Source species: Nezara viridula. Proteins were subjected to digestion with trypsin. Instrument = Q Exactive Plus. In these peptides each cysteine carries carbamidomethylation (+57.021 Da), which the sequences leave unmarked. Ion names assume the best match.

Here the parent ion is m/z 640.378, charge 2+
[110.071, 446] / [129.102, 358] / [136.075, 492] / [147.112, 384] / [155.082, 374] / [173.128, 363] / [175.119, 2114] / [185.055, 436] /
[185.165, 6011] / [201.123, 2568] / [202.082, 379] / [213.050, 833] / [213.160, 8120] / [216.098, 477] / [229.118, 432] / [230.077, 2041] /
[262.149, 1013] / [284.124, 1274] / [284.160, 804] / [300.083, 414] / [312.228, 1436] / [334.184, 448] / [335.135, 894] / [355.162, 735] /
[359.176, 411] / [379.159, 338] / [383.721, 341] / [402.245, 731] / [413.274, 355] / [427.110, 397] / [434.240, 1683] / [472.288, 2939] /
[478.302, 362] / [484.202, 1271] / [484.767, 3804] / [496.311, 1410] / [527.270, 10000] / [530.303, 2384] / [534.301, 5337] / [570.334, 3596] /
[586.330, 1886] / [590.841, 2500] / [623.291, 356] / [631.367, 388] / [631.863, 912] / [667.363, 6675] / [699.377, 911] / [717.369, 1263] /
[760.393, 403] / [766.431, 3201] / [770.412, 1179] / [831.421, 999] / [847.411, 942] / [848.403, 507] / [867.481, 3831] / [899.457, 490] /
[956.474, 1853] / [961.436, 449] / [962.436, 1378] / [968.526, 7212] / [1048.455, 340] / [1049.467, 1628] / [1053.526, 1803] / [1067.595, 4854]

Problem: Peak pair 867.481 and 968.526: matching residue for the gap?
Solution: Gap: 101.045 | Match: threonine (T) | Residue mass: 101.048

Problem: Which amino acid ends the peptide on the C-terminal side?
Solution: Arginine, R.

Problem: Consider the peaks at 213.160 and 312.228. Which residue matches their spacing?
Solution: A difference of 99.068 is observed; it matches valine (V), residue mass 99.068.

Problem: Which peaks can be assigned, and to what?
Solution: 110.071 imm H, 173.128 int VT-CO, 175.119 y1, 185.165 a2, 201.123 int VT, 213.160 b2, 312.228 b3, 334.184 y5^2, 383.721 y6^2, 402.245 y3, 413.274 b4, 434.240 y7^2, 484.767 y8^2, 496.311 b5-H2O, 530.303 y4, 534.301 y9^2, 590.841 y10^2, 631.367 prec-H2O^2, 631.863 prec-NH3^2, 667.363 y5, 766.431 y6, 867.481 y7, 968.526 y8, 1067.595 y9

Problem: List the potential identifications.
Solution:
1. VLVTTVHQNLR, high